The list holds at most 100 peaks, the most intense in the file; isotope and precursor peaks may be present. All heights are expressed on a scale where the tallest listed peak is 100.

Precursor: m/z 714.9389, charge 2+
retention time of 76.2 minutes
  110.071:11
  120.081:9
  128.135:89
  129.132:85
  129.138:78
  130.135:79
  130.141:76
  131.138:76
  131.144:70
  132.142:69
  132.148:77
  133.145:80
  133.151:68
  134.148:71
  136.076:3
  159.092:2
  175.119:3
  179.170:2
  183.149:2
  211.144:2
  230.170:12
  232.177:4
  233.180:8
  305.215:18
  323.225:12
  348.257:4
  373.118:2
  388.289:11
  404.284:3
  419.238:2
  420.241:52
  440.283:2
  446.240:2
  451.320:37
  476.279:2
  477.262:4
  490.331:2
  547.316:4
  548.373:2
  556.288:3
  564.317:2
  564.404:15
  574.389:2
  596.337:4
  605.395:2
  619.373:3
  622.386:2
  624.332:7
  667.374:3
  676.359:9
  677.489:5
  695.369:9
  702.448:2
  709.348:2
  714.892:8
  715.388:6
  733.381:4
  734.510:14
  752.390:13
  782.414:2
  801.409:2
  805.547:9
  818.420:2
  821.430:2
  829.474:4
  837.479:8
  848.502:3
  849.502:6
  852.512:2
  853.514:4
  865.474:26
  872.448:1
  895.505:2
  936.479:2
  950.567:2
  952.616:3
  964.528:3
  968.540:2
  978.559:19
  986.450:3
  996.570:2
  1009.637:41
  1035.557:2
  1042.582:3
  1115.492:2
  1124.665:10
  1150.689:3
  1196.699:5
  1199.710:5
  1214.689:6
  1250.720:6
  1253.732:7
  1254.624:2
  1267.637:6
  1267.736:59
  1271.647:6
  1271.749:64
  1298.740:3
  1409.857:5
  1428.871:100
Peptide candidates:
1. (+304.21)-N(+0.98)GFAGLIK(+304.21) | near certain, 99%
Modified residues: a TMTpro tag on the N-terminus, deamidation on N1 and a TMTpro tag on K8 | Monoisotopic mass: 1427.8633 Da | Matched intensity: 78% | Bonds covered: 7 of 7 | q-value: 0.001 | From protein: Leucine-rich repeat transmembrane neuronal protein 2 (Lrrtm2, D4A7P2) | Residues: 199-206 | Organism: Rattus norvegicus | Neutral mass: 1427.863 Da | Stretches of unproven order: none
Labelled peaks: precursor = 1428.87 | reporter = 128.14 | reporter = 129.13 | reporter = 133.15 | reporter = 130.14 | reporter = 129.14 | reporter = 132.15 | reporter = 131.14 | reporter = 130.14 | reporter = 134.15 | reporter = 131.14 | reporter = 132.14 | reporter = 133.15 | b1 = 420.24 | y7 = 1009.64 | y1 = 451.32 | b6 = 865.47 | b7 = 978.56 | tag ion = 305.22 | y2 = 564.40 | y4 = 734.51 | b5 = 752.39 | b4 = 695.37 | y5 = 805.55 | imm(F) = 120.08 | a6 = 837.48 | b3 = 624.33 | y3 = 677.49 | a3 = 596.34 | b2 = 477.26 | y6 = 952.62 | a4 = 667.37 | a7 = 950.57

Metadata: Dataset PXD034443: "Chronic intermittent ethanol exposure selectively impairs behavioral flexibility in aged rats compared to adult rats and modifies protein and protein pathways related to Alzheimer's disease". Species: Rattus norvegicus. Protein digestion was performed with trypsin. Spectra were acquired on Q Exactive HF.